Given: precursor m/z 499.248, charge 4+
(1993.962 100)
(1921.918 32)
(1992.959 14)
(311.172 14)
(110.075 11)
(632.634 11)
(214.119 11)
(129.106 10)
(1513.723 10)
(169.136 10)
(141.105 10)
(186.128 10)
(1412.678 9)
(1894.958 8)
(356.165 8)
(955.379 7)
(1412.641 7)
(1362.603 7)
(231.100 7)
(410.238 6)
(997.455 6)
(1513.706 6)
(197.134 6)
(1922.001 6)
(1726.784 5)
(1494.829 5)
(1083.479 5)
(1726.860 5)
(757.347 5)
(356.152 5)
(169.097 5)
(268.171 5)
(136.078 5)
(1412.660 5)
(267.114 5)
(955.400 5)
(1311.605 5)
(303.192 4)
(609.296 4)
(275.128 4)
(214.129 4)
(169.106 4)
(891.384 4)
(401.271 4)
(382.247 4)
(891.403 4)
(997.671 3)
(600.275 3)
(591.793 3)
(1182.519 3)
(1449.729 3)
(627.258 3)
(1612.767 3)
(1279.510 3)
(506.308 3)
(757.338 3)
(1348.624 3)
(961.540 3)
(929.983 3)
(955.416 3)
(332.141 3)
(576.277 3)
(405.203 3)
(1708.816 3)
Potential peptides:
#1 APVNVTTEVKSVEM(ox)HHEA, confident, 99%
Modifications: oxidation on M14 | Calculated mass: 1992.9575 Da | Bond coverage: 10 of 17 | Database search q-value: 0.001 | Precursor neutral mass: 1992.963 Da | Order not shown by the fragments: A1-P2, S11-H15, H16-A18
Fragment assignments: 356.152 is y3, 955.400 is y8, 1083.479 is y9, 1182.519 is y10, 591.793 is y10^2, 1311.605 is y11, 1412.641 is y12, 1513.706 is y13, 757.347 is y13^2, 1612.767 is y14, 1726.784 is y15, 576.277 is y15^3, 609.296 is y16^3, 169.097 is b2, 268.171 is b3, 891.403 is y8-CH4SO, 1708.816 is y15-H2O, 141.105 is a2, 1993.962 is p

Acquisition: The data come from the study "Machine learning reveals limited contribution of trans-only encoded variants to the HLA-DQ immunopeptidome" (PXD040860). Origin (species): Homo sapiens. Undigested sample; no protease applied. MS/MS acquired on TripleTOF 5600.